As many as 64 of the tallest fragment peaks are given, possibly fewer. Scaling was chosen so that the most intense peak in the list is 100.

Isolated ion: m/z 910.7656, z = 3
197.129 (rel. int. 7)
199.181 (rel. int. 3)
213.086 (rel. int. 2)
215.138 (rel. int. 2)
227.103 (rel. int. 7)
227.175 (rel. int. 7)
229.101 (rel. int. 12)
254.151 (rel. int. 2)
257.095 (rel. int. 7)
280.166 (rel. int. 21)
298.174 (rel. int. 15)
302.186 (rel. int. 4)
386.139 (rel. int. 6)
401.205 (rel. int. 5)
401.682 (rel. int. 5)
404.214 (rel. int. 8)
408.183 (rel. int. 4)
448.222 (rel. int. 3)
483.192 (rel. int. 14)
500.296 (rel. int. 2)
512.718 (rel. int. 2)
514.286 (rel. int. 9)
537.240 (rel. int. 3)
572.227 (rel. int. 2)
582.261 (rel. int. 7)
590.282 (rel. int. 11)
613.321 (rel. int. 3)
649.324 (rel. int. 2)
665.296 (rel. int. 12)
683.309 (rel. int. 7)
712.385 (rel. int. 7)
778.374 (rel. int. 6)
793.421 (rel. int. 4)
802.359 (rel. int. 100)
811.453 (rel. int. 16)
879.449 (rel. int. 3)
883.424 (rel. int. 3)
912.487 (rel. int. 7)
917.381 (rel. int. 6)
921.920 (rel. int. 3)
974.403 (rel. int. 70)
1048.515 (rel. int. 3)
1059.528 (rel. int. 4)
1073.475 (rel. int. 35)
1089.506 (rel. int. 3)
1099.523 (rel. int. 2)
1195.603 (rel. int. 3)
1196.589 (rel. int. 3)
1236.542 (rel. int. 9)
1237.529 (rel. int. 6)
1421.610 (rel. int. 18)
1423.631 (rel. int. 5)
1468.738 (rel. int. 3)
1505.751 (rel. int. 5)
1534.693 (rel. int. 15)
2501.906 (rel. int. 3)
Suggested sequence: C[Pyro-carbamidomethyl]IEPVTLSDVVLGQYVGDPDGEGEAK, probability 75%
Ions assigned: 802.359 = y8+, 974.403 = y10+, 1073.475 = y11+, 280.166 = internal PVT-H2O, 1421.610 = y14+, 298.174 = internal PVT, 1534.693 = y15+, 483.192 = b4+, 229.101 = a2+, 665.296 = b6-H2O+, 590.282 = y6+, 1236.542 = y12+, 404.214 = y4+, 582.261 = b5+, 227.103 = internal EP, 683.309 = b6+, 257.095 = b2+, 197.129 = internal PV, 778.374 = b7-H2O+, 386.139 = b3+, 917.381 = y9+, 401.205 = internal SDVV, 401.682 = y8++, 1196.589 = b11+, 537.240 = y11++, 613.321 = internal PVTLSD, 448.222 = internal GQYV, 883.424 = b8+, 215.138 = internal TL, 213.086 = internal DP

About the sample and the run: The origin of the sample is Danio rerio. Sample details: material: regenerating mandible tissue. Digested with trypsin. MS used: Q Exactive HF. Charge deconvolution was applied to those fragments whose charge was readable.